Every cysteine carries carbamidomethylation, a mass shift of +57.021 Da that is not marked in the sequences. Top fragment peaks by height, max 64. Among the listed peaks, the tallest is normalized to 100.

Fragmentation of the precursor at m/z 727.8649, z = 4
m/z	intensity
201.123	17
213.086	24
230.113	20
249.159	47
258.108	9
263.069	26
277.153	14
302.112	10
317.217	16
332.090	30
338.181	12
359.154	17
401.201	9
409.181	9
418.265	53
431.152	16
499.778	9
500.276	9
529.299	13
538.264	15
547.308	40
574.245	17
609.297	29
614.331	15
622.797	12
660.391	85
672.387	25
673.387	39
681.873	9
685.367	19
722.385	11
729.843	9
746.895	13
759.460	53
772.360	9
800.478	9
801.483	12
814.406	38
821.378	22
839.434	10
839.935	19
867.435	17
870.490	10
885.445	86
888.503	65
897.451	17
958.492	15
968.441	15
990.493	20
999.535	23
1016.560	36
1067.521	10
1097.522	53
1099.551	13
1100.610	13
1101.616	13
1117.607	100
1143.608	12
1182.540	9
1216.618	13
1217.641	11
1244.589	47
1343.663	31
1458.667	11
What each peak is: y3 317.217, y4 418.265, y5 547.308, y6 660.391, y7 759.460, y8 888.503, y9 1016.560, y10 1117.607, b2 277.153, b5 614.331, b6 685.367, b7 814.406, b8 885.445, b10 1097.522, b11 1244.589, b11++ 622.797, b12 1343.663, b13++ 729.843, y4-NH3++ 201.123, y5-H2O 529.299, y8-H2O 870.490, y9-NH3 999.535, y9-H2O++ 499.778, y9-NH3++ 500.276, y16-H2O++ 897.451, b8-H2O 867.435, a2 249.159, internal PD 213.086, internal TQ 230.113, internal QE 258.108, internal DM(ox) 263.069, internal SIH 338.181, internal TQE 359.154, internal LETG 401.201, internal HAEA 409.181
Possible identities:
- YLSIHAEAPDFVDM(ox)SVTQEVLETGIK (0.99)
Formula: C129H202N30O44S
Calculated monoisotopic mass: 2907.4212 Da
Precursor error: +3.2 ppm
Intensity explained: 70%
Cleavages seen: 17 of 25
Taxon: Mytilus edulis
Order not shown by the fragments: Y1-L2, S3-H5, P9-D10, M14-V16, G24-K26

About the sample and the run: The origin of the sample is Mytilus edulis. Experimental condition: material: digestive gland mitochondria; extract: phosphoprotein enrichment; treatment: normoxic control. Proteins were subjected to digestion with trypsin. Mass spectrometer used: Q Exactive.